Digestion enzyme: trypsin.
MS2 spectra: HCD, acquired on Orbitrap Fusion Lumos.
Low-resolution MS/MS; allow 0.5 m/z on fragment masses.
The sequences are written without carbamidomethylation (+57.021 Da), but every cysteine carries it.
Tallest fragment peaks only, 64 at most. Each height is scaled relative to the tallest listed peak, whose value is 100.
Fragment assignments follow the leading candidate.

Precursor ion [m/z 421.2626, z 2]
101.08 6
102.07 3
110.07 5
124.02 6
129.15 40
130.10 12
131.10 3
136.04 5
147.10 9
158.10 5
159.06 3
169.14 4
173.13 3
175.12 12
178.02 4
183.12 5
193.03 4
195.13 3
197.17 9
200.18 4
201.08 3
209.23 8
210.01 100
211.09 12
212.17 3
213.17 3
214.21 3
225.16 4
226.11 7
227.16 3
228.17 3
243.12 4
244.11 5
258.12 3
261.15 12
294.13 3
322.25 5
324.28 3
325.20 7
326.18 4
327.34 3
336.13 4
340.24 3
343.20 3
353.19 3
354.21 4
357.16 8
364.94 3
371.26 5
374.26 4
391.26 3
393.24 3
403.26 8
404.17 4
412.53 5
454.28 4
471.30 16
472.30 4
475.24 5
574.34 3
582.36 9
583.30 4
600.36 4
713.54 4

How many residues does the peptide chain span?
Peptide length = 7 residues.

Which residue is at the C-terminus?
Lysine, written K.

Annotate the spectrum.
147.10 (y1); 261.15 (y2); 374.26 (y3); 471.30 (y4); 600.36 (y5); 371.26 (b3); 129.15 (y1-H2O); 454.28 (y4-NH3); 582.36 (y5-H2O); 225.16 (b2-NH3); 353.19 (b3-H2O); 354.21 (b3-NH3); 101.08 (a1); 343.20 (a3); 472.30 (y4 13C)

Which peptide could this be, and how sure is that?
KIEPLNK
Estimated probability: 99%

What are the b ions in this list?
b3.

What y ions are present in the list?
y1, y2, y3, y4 and y5.

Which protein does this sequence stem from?
PD-(D/E)XK endonuclease-like domain-containing protein (Tb10.70.5550, Q38C24), residues 269 to 275.

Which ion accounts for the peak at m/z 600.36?
It is y5 at m/z 600.36: the last 5 residues (EPLNK), charge 1+.